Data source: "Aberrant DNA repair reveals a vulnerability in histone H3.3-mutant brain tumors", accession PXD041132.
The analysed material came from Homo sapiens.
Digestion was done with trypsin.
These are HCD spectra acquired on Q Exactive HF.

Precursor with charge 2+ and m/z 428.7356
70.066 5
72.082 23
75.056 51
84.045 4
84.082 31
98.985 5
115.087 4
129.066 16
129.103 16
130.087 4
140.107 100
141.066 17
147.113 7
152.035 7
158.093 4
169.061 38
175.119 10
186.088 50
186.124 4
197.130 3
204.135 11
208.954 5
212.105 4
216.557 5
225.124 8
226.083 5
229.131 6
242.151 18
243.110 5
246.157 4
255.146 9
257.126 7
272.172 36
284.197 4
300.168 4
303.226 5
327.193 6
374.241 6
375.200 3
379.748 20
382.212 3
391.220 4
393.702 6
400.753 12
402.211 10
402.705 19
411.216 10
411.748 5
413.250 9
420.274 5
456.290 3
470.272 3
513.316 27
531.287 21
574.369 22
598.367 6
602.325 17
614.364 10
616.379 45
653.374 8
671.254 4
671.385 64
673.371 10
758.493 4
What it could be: {"GQGTGK(+56.03)PR": "strong"}
Modifications: propionylation on K6; Elemental formula: C35H61N13O12; Theoretical neutral mass: 855.4563 Da; Mass error: +0.4 ppm; Bonds covered: 6 of 7; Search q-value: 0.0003; Protein match: NADPH:adrenodoxin oxidoreductase, mitochondrial (FDXR, P22570); Residues: 469-476; Precursor neutral mass: 855.457 Da
Fragment matches:
| m/z | ion |
|---|---|
| 70.07 | immonium P |
| 84.05 | immonium Q-NH3 |
| 158.09 | a2 |
| 169.06 | b2-NH3 |
| 175.12 | y1 |
| 186.09 | b2 |
| 226.08 | b3-NH3 |
| 243.11 | b3 |
| 255.15 | y2-NH3 |
| 272.17 | y2 |
| 327.19 | y6-H2O(2+) |
| 391.22 | y7-H2O(2+) |
| 456.29 | y3 |
| 513.32 | y4 |
| 614.36 | y5 |
| 653.37 | y6-H2O |
| 671.39 | y6 |